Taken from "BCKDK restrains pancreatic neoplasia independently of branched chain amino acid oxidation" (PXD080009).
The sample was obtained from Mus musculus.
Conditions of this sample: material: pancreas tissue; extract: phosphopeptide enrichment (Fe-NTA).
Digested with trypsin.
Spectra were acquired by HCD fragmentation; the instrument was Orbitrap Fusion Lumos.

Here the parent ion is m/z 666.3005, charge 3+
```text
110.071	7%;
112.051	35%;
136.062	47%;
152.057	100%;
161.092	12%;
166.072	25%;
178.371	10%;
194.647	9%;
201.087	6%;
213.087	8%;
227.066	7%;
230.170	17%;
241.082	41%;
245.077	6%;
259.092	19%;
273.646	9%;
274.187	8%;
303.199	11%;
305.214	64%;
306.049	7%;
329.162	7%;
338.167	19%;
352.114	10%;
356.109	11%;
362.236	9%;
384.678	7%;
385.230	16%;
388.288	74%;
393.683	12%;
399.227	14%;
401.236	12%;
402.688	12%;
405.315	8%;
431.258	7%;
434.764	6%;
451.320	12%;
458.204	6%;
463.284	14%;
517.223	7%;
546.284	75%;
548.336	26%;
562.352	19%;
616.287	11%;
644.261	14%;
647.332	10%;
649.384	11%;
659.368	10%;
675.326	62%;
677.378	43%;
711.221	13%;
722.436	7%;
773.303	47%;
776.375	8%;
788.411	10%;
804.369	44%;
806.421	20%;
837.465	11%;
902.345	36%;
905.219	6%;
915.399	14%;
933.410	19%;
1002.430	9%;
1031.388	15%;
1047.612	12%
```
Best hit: (+304.21)-AIS(+79.97)GDLT(+79.97)AEEELER
ID confidence: about even, 60%
Precursor neutral mass: 1995.880 Da
Ions assigned: 546.284 is y4+; 273.646 is y4++; 675.326 is y5+ +E; 338.167 is y5++; 804.369 is y6+ +E; 402.688 is y6++; 329.162 is y5-H2O++; 393.683 is y6-H2O++; 305.214 is whole tag